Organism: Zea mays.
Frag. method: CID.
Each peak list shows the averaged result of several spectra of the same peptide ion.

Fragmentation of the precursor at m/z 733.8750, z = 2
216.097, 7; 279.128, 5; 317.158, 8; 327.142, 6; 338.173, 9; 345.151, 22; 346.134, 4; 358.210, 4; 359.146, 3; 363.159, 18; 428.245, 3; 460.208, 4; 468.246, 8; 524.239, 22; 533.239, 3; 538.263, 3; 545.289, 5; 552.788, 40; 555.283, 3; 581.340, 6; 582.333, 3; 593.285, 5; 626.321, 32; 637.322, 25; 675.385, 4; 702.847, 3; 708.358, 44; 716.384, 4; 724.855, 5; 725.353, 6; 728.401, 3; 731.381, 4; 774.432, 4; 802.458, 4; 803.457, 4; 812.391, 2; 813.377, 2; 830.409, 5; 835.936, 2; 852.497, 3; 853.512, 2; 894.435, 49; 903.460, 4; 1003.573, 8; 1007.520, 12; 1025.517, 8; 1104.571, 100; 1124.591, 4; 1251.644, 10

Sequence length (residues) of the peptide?
The peptide is 12 residues long.

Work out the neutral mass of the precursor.
The calculation (m/z − 1.00728) × 2 returns 1465.735 Da.

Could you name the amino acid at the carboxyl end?
R = arginine.

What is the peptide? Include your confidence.
NTFPIWALGEYR
Reliability: 0.99

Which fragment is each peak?
338.17 y2, 524.24 y4, 637.32 y5, 708.36 y6, 894.44 y7, 1007.52 y8, 1104.57 y9, 552.79 y9 2+, 1251.64 y10, 626.32 y10 2+, 216.10 b2, 363.16 b3, 460.21 b4, 830.41 b7, 345.15 b3-H2O, 346.13 b3-NH3, 555.28 b5-H2O, 812.39 b7-H2O, 813.38 b7-NH3, 724.86 precursor-H2O 2+, 725.35 precursor-NH3 2+, 358.21 int FPI, 581.34 int PIWAL, 582.33 int PIWAL iso1

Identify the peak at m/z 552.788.
The annotation at m/z 552.788 is y9 2+, which stands for the last 9 residues (PIWALGEYR), charge 2+.

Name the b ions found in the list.
b2, b3, b4 and b7.

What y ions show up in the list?
y2, y4, y5, y6, y7, y8, y9 and y10.

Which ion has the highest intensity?
It is y9 at m/z 1104.571: the last 9 residues (PIWALGEYR), charge 1+.